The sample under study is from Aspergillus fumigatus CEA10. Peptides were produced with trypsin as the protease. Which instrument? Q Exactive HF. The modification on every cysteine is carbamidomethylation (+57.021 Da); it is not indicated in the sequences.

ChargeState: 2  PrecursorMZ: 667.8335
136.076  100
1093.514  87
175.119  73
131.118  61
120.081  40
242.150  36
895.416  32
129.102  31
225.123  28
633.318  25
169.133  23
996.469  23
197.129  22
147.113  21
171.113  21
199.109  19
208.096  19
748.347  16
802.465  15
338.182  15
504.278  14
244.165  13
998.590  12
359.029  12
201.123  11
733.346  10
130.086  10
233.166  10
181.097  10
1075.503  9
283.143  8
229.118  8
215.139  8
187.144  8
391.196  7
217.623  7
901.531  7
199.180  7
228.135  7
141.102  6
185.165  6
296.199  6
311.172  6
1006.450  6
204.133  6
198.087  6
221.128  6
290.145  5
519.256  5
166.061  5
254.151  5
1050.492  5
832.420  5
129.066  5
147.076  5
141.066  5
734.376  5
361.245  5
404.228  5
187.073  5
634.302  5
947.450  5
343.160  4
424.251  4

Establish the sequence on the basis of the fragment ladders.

At charge 2+, a precursor m/z of 667.8335 gives a neutral mass of 1333.652 Da.

Beginning at water plus a proton (19.018), read the y ions from the C-terminus:
y1 175.119: +156.101 = R
y2 290.145: +115.026 = D
y3 391.196: +101.051 = T
y4 504.278: +113.082 = L/I
y5 633.318: +129.040 = E
y6 748.347: +115.029 = D
y7 895.416: +147.069 = F
y8 996.469: +101.053 = T
y9 1093.514: +97.045 = P
Subtracting the last y ion from MH+: 241.15 = possibly L/I + Q (order not shown)

So far the sequence reads [241.15]PTFDELTDR, with masses in place of the unread parts. L is written for L/I.

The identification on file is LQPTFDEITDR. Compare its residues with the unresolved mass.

Gap 241.15 -> LQ (241.143)
Total: 1333.651 Da calculated, 1333.652 Da from the precursor.

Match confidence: secure, 99%
Peak annotations:
- Imm-F, 120.081
- y1, 175.119
- b2-NH3, 225.123
- b2, 242.150
- y2, 290.145
- y3, 391.196
- y4, 504.278
- y5, 633.318
- y6, 748.347
- y7, 895.416
- y8, 996.469
- y9-H2O, 1075.503
- y9, 1093.514